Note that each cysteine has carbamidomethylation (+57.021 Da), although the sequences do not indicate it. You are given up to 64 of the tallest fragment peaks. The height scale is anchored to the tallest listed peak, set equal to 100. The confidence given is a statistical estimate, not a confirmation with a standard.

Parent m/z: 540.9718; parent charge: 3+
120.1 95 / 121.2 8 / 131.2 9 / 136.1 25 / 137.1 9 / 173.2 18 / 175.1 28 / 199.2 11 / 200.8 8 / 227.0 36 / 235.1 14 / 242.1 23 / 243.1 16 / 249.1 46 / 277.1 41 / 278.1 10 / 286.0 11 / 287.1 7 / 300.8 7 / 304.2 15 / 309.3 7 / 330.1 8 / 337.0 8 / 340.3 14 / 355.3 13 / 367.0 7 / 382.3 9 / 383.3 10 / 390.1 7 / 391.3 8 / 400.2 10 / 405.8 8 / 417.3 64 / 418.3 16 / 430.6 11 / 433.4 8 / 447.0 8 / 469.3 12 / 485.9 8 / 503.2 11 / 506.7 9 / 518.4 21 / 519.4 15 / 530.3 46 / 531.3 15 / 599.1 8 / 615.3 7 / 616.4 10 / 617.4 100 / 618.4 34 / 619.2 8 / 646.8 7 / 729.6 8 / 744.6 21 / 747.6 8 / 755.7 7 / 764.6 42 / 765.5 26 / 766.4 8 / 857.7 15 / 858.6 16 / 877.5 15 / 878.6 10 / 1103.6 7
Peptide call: YILQPEIFSILER (prob. 99%)
Modifications: none
Chemical formula: C77H121N17O21
Precursor error: +0.8 ppm
Explained intensity: 65%
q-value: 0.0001
Protein match: UTP--glucose-1-phosphate uridylyltransferase (galU, A0A2N9AP30)
Position in protein: 210-222
Taxon: Methylorubrum extorquens
Neutral mass: 1619.894 Da
Explained peaks: 120.1 F immonium, 136.1 Y immonium, 175.1 y1, 249.1 a2, 277.1 b2, 304.2 y2, 309.3 y5++, 390.1 b3, 400.2 y3-NH3, 417.3 y3, 418.3 y3 13C, 503.2 b8++, 518.4 b4, 530.3 y4, 531.3 y4 13C, 615.3 b5, 616.4 y10++, 617.4 y5, 618.4 y5 13C, 729.6 y12++, 744.6 b6, 764.6 y6, 765.5 y6 13C, 857.7 b7, 877.5 y7, 878.6 y7 13C, 1103.6 y9

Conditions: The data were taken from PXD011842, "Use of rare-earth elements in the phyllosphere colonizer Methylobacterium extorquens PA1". Taxon: Methylorubrum extorquens PA1. Sample details: strain: PA1; material: bacterial cells; setting: in planta (Arabidopsis thaliana phyllosphere). Protease used: trypsin. Fragmentation by HCD; spectra measured on Orbitrap Fusion. The fragment scans are low resolution (about ±0.5 m/z).